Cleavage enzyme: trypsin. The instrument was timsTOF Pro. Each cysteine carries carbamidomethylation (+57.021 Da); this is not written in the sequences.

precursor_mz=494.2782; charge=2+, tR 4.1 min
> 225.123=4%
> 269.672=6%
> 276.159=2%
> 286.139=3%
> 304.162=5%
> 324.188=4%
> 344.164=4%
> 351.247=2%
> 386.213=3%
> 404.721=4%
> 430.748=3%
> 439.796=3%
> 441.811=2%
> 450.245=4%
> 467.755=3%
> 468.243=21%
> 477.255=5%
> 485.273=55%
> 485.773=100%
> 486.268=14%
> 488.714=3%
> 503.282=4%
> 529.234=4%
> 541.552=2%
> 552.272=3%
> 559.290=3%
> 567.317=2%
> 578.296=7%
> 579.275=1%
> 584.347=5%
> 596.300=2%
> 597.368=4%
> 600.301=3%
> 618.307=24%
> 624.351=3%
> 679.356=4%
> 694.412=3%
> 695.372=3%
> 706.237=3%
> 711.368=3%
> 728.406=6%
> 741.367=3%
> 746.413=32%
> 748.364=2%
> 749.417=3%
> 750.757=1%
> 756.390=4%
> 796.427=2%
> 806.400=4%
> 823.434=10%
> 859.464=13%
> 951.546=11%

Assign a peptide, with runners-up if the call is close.
QIKDVQEK
Estimated confidence: near certain
Other contenders: n/a

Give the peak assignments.
mz,ion
225.12,b2-NH3
276.16,y2
386.21,y3-H2O
468.24,b4-NH3
485.27,b4
485.77,p-NH3 2+
486.27,y4-NH3
503.28,y4
567.32,b5-NH3
584.35,b5
600.30,y5-H2O
618.31,y5
695.37,b6-NH3
728.41,y6-H2O
746.41,y6
823.43,b7-H2O

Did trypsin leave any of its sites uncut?
1 left uncut: after K3.

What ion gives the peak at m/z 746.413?
The peak at m/z 746.413 is assigned to y6, which represents the last 6 residues (KDVQEK), charge 1+.

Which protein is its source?
Hypothetical lipoprotein (Fjoh_2069, A5FI75), residues 112 to 119.

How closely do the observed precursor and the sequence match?
Referenced to the computed m/z of 494.2771, the error is +2.2 ppm.